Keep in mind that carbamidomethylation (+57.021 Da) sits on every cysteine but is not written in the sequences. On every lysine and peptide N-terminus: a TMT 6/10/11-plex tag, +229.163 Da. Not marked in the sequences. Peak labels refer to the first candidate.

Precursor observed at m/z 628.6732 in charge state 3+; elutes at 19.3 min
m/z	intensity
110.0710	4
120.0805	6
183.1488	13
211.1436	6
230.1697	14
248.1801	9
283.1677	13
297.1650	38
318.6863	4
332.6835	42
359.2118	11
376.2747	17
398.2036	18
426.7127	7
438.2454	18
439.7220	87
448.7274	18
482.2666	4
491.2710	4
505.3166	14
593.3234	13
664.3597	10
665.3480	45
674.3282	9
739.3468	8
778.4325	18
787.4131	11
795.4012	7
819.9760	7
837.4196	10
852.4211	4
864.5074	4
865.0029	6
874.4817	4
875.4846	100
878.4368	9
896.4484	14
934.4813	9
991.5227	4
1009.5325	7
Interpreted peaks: [(376.2747, "y1"), (505.3166, "y2"), (665.3480, "y3"), (778.4325, "y4"), (875.4846, "y5"), (438.2454, "y5^2"), (359.2118, "b1"), (593.3234, "b3"), (297.1650, "b3^2"), (664.3597, "b4"), (332.6835, "b4^2"), (795.4012, "b5"), (398.2036, "b5^2"), (896.4484, "b6"), (448.7274, "b6^2"), (1009.5325, "b7"), (878.4368, "b6-H2O"), (439.7220, "b6-H2O^2"), (991.5227, "b7-H2O"), (183.1488, "int IP-CO"), (211.1436, "int IP"), (110.0710, "Imm-H"), (230.1697, "tag ion")]
Likeliest peptide: EPHAMTIPLCEK 0.99
Modified residues: only the fixed ones; Chemical formula: C77[13C]8H140N18[15N]2O23S2; Monoisotopic mass: 1883.0051 Da; Precursor error: -3.9 ppm; Explained intensity: 82%; Bond coverage: 10 of 11; Protein match: Valine--tRNA ligase, mitochondrial (CTHT_0011860, G0S102); Location: 423-434; Organism: Chaetomium thermophilum

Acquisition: Sample source (organism): Thermochaetoides thermophila. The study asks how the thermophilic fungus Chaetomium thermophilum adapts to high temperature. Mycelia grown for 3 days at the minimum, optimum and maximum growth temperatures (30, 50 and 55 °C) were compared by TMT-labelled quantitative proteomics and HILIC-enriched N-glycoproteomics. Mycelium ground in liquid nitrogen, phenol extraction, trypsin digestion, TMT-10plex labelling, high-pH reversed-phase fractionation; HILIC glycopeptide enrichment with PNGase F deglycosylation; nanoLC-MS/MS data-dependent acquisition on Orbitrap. Sample details: strain: CGMCC 3.17990; material: mycelium; medium: CCM medium; time: 3 days growth; temperature: 30, 50 and 55 °C mixed in one TMT set; fraction: 1. The peptides come from proteins digested with trypsin. For these measurements the instrument was Q Exactive Plus and fragmentation was done by HCD.